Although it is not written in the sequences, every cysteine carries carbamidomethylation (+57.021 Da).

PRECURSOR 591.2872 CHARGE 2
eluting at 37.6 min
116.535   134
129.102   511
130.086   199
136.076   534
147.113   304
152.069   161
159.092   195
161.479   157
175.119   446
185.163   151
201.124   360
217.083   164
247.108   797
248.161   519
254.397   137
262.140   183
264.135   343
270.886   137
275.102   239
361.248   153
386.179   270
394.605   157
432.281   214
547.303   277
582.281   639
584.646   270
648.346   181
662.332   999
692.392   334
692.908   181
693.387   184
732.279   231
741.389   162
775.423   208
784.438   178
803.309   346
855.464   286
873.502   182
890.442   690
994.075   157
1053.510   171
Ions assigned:
  662.332 y6
  890.442 y8
  582.281 parent-H2O²⁺
  136.076 imm(Y)
  248.161 y2
  129.102 y1-H2O
  803.309 b7-H2O
  264.135 a2
  147.113 y1
  547.303 y5
  275.102 b2-NH3
  732.279 b6-H2O
  432.281 y4
  775.423 y7
  130.086 y1-NH3
  1053.510 y9
  361.248 y3
Peptide call: QYDIDDAITK
Est. probability: 99%
Competing matches: -
PTMs: none
Chemical formula: C51H80N12O20
Error: -1.1 ppm
Explained intensity: 54%
Backbone bonds with an ion: 9 of 9
Protein match: Plectin (Plec, Q9QXS1)
Residues: 4346-4355
Protein's organism: Mus musculus

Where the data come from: The study covers Homo sapiens and Mus musculus. Conditions of this sample: strain: C57BL/6; material: cerebellum; genotype: wild type; extract: whole tissue lysate (8 M urea); method: Orbitrap Exploris 480. Digestion of the proteins employed trypsin. The experiment used HCD for fragmentation.